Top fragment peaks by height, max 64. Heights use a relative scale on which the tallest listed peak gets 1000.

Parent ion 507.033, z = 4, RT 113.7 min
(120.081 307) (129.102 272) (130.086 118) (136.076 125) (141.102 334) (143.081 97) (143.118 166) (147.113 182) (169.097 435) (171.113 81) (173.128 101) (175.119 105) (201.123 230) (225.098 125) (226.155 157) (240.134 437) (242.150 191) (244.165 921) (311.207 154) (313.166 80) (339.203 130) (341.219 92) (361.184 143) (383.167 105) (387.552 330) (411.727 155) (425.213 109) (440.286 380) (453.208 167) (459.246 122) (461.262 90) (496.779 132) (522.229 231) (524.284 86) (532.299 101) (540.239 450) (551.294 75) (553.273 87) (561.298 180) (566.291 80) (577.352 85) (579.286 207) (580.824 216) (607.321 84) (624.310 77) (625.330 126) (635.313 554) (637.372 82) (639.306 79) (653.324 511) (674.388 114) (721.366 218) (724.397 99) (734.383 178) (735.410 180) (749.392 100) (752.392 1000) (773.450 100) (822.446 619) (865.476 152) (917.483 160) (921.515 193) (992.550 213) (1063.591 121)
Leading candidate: DISHSIVLPAAVSSAHPVPK
ID confidence: almost certain
Alternatives: nothing close
Mods: none
Theoretical neutral mass: 2024.1055 Da
Share of listed intensity explained: 78%
Source protein: Methionine aminopeptidase 1D, mitochondrial (METAP1D, Q6UB28)
Protein positions: 47-66
Taxon: Homo sapiens
Measured neutral mass: 2024.103 Da
Residues whose order the peaks leave open: D1-H4, S14-H16, P17-V18
Identified fragments:
y1+ 147.113
y2+ 244.165
y4+ 440.286
y7+ 735.410
y8+ 822.446
y8++ 411.727
y9+ 921.515
y9++ 461.262
y10+ 992.550
y10++ 496.779
y11+ 1063.591
y11++ 532.299
y12++ 580.824
y12+++ 387.552
y13++ 637.372
b4+ 453.208
b5+ 540.239
b6+ 653.324
b7+ 752.392
b8+ 865.476
y1-H2O+ 129.102
y1-NH3+ 130.086
y2-H2O+ 226.155
b5-H2O+ 522.229
b6-H2O+ 635.313
b7-H2O+ 734.383
a2+ 201.123
a4+ 425.213
a6+ 625.330
a7+ 724.397
internal PA-CO 141.102
internal AA 143.081
internal AV-CO 143.118
internal PA 169.097
internal AV 171.113
internal SH 225.098
internal PAA 240.134
internal AAV 242.150
internal PAAV 339.203
internal SSAH 383.167

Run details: Organism(s): Homo sapiens. Proteins were proteolysed with trypsin. For these spectra the fragmentation method was HCD.